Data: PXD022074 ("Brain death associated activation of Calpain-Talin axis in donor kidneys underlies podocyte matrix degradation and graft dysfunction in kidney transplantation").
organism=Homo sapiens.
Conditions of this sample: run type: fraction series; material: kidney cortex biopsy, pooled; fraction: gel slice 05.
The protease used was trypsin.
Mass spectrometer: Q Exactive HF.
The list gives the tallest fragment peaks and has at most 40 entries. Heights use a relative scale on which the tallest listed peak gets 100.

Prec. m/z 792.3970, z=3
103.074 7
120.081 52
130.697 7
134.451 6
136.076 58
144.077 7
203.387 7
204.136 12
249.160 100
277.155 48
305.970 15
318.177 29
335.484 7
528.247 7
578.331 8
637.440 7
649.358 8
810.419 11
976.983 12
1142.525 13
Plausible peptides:
1) YIFPLDDKAAVC[+57.0215]GFEAFINGK (prob. 90%)
Molecular formula: C111H163N25O31S
Calculated monoisotopic mass: 2374.1668 Da
Precursor error: +1.0 ppm
Cleavages seen: 6 of 20
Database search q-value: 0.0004
From protein: Protein mono-ADP-ribosyltransferase PARP4 (PARP4, Q9UKK3)
Order taken from the database: Y1-I2, F3-V11, C12-E15, F17-I18, G20-K21
Peak identities:
ion	m/z
a2	249.160
immonium Y	136.076
immonium F	120.081
b2	277.155
y3	318.177
y10	1142.525
y2	204.136
y6	649.358
y5	578.331